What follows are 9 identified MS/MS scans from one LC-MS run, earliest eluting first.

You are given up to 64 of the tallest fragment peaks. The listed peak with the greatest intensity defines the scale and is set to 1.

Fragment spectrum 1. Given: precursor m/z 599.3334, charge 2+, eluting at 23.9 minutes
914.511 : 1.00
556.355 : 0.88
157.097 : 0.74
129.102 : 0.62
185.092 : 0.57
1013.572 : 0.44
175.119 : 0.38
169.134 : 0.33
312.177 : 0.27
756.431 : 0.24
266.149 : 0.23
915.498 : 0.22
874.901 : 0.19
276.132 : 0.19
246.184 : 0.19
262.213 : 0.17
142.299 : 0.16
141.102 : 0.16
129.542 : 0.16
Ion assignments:
* 175.12 = y1+ +R
* 556.36 = y5+
* 756.43 = y7+ +AE
* 914.51 = y9+ +GT
* 1013.57 = y10+ +V
* 185.09 = b2+ +SP
* 266.15 = b3-H2O+
* 157.10 = a2+
Interpretation: SPVGTAEPKVGR 90%
Modified residues: none; Calculated mass: 1196.6513 Da; Protein match: Peptidyl-prolyl cis-trans isomerase (ALT_4497, A0AAN4TAQ7); Neutral mass: 1196.652 Da; Stretches of unproven order: S1-P2, G4-T5, A6-E7, P8-G11

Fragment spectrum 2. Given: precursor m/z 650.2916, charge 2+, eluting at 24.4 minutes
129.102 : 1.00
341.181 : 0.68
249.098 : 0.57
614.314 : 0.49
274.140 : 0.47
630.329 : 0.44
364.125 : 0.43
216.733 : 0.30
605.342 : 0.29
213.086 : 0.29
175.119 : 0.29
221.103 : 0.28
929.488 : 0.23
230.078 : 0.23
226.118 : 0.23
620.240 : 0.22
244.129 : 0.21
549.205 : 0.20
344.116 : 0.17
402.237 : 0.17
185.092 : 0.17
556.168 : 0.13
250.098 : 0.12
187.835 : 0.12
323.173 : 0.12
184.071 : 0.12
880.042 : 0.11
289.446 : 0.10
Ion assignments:
* 274.14 = y3+ +PSA
* 402.24 = y4+ +K
* 614.31 = y6+ +PD
* 230.08 = b2+ +ND
* 344.12 = b3+ +N
* 556.17 = b5-NH3+
* 341.18 = internal-PDK
Interpretation: NDNNDIPDKPSA 85%; alternatively something else 15%
Modified residues: none; Calculated mass: 1298.5739 Da; Neutral mass: 1298.569 Da; Stretches of unproven order: N1-D2, N4-I6, P7-D8, P10-A12

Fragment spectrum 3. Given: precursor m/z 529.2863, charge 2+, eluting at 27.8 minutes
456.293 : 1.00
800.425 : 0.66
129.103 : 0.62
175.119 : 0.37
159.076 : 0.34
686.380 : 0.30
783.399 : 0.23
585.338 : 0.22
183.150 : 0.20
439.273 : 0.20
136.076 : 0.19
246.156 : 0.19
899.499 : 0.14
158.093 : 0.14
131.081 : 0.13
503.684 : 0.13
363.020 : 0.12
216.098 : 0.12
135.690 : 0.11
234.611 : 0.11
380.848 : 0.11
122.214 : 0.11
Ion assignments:
* 175.12 = y1+ +R
* 246.16 = y2+ +A
* 456.29 = y4+ +PI
* 585.34 = y5+ +E
* 686.38 = y6+ +T
* 800.43 = y7+ +N
* 899.50 = y8+ +V
* 159.08 = b2+ +TG
* 158.09 = y1-NH3+
* 783.40 = y7-NH3+
* 131.08 = a2+
* 216.10 = internal-NT
Interpretation: TGVNTEPIAR 99%
Modified residues: none; Calculated mass: 1056.5564 Da; Neutral mass: 1056.558 Da; Stretches of unproven order: T1-G2, P7-I8

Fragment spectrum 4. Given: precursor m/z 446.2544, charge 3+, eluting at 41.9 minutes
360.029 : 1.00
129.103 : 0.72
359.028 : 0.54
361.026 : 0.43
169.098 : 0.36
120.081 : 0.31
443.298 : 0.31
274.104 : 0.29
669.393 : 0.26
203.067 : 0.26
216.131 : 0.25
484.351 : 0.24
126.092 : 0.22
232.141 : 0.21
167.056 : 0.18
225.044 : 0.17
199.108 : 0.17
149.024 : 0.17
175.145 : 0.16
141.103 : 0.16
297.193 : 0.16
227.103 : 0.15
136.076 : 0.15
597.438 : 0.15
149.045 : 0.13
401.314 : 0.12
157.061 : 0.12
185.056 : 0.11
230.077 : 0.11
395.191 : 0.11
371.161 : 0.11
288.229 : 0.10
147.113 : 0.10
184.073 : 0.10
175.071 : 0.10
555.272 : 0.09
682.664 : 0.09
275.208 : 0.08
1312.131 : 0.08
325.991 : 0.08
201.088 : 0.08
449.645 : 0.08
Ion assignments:
* 147.11 = y1+ +K
* 275.21 = y2+ +K
* 443.30 = y4+ +PA
* 669.39 = y6+ +PE
* 203.07 = b2+ +SD
* 274.10 = b3+ +A
* 555.27 = b6+ +LPA
* 129.10 = y1-H2O+
* 185.06 = b2-H2O+
* 175.07 = a2+
Interpretation: SDALPAIPEPAKK 99%
Modified residues: none; Calculated mass: 1335.7398 Da; Neutral mass: 1335.741 Da; Stretches of unproven order: S1-D2, L4-A6, P8-E9, P10-A11

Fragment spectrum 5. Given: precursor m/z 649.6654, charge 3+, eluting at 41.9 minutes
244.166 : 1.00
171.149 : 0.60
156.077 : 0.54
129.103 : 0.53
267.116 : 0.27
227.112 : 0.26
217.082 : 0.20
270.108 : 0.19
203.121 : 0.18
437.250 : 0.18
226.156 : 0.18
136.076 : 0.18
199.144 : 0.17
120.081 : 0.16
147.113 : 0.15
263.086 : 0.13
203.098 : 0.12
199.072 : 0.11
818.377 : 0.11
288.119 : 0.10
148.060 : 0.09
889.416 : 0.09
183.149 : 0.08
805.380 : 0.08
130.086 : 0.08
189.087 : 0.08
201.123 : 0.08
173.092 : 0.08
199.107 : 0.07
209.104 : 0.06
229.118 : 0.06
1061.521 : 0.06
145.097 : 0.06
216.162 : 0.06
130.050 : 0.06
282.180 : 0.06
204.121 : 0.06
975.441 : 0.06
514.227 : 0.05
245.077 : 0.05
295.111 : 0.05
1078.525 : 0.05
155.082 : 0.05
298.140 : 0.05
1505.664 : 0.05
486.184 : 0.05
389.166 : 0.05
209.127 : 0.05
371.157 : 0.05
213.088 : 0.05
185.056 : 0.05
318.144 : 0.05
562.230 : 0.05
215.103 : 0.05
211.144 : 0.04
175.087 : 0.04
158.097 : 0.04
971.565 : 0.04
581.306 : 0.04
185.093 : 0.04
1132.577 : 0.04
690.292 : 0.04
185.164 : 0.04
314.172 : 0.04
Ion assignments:
* 147.11 = y1+ +K
* 244.17 = y2+ +P
* 805.38 = y7+
* 1132.58 = y10+ +AKQ
* 199.14 = b2+ +VV
* 314.17 = b3+ +D
* 129.10 = y1-H2O+
* 130.09 = y1-NH3+
* 226.16 = y2-H2O+
* 171.15 = a2+
* 270.11 = internal-DTA-H2O
* 288.12 = internal-DTA
* 389.17 = internal-DTAT
* 120.08 = F immonium
Interpretation: VVDTATDLAKQGQNFDPK 90%
Modified residues: none; Calculated mass: 1945.9745 Da; Neutral mass: 1945.974 Da; Stretches of unproven order: T4-L8, A9-Q11, G12-D16

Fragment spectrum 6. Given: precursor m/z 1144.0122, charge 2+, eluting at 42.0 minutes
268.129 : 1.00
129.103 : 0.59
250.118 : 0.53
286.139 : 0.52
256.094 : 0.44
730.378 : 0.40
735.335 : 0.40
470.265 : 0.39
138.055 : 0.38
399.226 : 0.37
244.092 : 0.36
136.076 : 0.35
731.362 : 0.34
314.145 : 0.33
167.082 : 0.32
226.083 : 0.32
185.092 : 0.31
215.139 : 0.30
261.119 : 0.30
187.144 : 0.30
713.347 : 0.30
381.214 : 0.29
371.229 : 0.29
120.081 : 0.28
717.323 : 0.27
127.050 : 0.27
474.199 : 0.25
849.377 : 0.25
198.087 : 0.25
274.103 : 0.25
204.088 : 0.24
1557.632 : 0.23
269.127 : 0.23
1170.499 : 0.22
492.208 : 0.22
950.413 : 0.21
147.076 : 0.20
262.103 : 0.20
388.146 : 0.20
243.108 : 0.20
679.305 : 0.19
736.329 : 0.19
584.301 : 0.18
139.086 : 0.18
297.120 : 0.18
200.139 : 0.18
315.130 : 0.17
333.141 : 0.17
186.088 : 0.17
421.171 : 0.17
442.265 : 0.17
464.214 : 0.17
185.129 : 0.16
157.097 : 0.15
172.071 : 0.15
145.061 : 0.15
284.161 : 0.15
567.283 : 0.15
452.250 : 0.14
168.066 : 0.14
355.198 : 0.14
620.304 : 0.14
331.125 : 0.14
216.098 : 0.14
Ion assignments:
* 147.08 = y2+ +GA
* 261.12 = y3+ +N
* 730.38 = y8+
* 145.06 = b2+ +GS
* 274.10 = b3+ +E
* 421.17 = b4+ +F
* 492.21 = b5+ +A
* 620.30 = b6+ +K
* 735.34 = b7+ +D
* 849.38 = b8+ +N
* 950.41 = b9+ +T
* 1170.50 = b11+ +GY
* 1557.63 = b15+
* 243.11 = y3-H2O+
* 244.09 = y3-NH3+
* 314.15 = y4-H2O+
* 315.13 = y4-NH3+
* 713.35 = y8-NH3+
* 127.05 = b2-H2O+
* 256.09 = b3-H2O+
* 474.20 = b5-H2O+
* 717.32 = b7-H2O+
* 464.21 = a5+
* 268.13 = internal-TPS-H2O
* 286.14 = internal-TPS
* 331.13 = internal-DNT
* 388.15 = internal-DNTG
* 399.23 = internal-PSTL
* 584.30 = internal-PSTLAN
* 120.08 = F immonium
* 136.08 = Y immonium
Interpretation: GSEFAKDNTGYGNDTPSTLANGA 99%
Modified residues: none; Calculated mass: 2286.0036 Da; Neutral mass: 2286.010 Da; Stretches of unproven order: G1-S2, G10-Y11, G12-T15, P16-A20, G22-A23

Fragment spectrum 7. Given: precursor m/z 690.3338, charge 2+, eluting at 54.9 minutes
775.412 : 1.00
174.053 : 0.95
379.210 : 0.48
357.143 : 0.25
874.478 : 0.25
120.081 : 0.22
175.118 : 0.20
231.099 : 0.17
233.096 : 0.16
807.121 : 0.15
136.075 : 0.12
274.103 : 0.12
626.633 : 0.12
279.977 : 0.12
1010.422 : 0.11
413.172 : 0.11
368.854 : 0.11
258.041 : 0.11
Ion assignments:
* 175.12 = y1+ +R
* 379.21 = y3+ +FG
* 775.41 = y7+
* 874.48 = y8+ +V
* 274.10 = b3+ +SGE
* 357.14 = b4-H2O+
* 231.10 = internal-ET
* 233.10 = internal-TM
* 120.08 = F immonium
Interpretation: SGETMVPLADFGR 90%
Modified residues: none; Calculated mass: 1378.6551 Da; Neutral mass: 1378.653 Da; Stretches of unproven order: S1-E3, T4-M5, P7-D10, F11-G12

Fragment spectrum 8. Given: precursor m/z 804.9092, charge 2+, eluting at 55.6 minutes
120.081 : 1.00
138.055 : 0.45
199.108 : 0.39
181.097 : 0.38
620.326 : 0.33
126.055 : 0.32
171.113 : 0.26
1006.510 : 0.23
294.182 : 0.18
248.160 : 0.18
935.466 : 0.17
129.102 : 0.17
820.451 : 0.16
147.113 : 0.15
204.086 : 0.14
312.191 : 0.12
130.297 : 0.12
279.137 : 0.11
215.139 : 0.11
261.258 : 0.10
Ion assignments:
* 147.11 = y1+ +K
* 248.16 = y2+ +T
* 620.33 = y6+
* 820.45 = y8+ +SI
* 935.47 = y9+ +D
* 1006.51 = y10+ +A
* 129.10 = y1-H2O+
* 171.11 = internal-PT-CO
* 181.10 = internal-PT-H2O
* 199.11 = internal-PT
* 215.14 = internal-TI
* 294.18 = internal-PTI-H2O
* 312.19 = internal-PTI
* 120.08 = F immonium
Interpretation: SGFPTIADSISGDITK 90%
Modified residues: none; Calculated mass: 1607.8043 Da; Protein match: Uncharacterized protein (IFM60648_03869, A0ABQ1A479); Neutral mass: 1607.804 Da; Stretches of unproven order: S1-I6, S9-I10, S11-I14

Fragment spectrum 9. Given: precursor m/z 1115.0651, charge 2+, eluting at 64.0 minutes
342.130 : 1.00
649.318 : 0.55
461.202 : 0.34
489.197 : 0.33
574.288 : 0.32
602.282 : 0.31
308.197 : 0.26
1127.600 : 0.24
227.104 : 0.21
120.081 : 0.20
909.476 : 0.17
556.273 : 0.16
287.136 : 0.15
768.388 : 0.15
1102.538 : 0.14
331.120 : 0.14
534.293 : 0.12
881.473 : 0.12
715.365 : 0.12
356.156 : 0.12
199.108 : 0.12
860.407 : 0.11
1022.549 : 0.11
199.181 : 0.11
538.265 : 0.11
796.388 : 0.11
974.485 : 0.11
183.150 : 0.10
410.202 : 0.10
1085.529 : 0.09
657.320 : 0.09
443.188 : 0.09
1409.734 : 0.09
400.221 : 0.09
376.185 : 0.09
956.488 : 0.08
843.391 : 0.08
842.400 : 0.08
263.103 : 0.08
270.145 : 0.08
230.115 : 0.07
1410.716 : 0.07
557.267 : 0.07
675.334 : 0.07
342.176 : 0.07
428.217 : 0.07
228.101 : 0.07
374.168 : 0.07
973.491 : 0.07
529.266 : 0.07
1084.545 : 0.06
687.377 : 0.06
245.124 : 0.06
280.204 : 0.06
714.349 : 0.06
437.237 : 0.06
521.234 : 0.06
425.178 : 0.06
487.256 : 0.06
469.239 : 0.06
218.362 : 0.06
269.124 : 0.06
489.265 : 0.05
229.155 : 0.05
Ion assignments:
* 1127.60 = y10+
* 374.17 = b4+
* 461.20 = b5+ +S
* 574.29 = b6+ +I
* 675.33 = b7+ +T
* 860.41 = b9+ +GQ
* 973.49 = b10+ +I
* 1102.54 = b11+ +E
* 1409.73 = b14+ +PPL
* 228.10 = b3-H2O+
* 356.16 = b4-H2O+
* 443.19 = b5-H2O+
* 556.27 = b6-H2O+
* 557.27 = b6-NH3+
* 657.32 = b7-H2O+
* 714.35 = b8-H2O+
* 842.40 = b9-H2O+
* 843.39 = b9-NH3+
* 1084.55 = b11-H2O+
* 1085.53 = b11-NH3+
* 269.12 = internal-GTQ-H2O
* 287.14 = internal-GTQ
* 308.20 = internal-PPL
* 342.13 = internal-PED
* 376.19 = internal-DFL
* 400.22 = internal-ITGQ
* 428.22 = internal-GQIE
* 437.24 = internal-IEPP
* 489.20 = internal-PEDF
* 534.29 = internal-PPLPE
* 602.28 = internal-PEDFL
* 649.32 = internal-PPLPED
* 715.37 = internal-PEDFLI
* 120.08 = F immonium
Interpretation: SGTQSITGQIEPPLPEDFLIS 90%
Modified residues: none; Calculated mass: 2228.1212 Da; Protein match: Uncharacterized protein (ALT_2292, A0AAN4T8J2); Neutral mass: 2228.116 Da; Stretches of unproven order: S1-Q4, G8-Q9, P12-L14, P15-S21

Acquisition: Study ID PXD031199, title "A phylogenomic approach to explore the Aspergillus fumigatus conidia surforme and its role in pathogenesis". Sample conditions: material: conidial surface peptides (trypsin shaving); medium: potato dextrose agar. enzyme=trypsin. Mass spectrometer used: Q Exactive HF.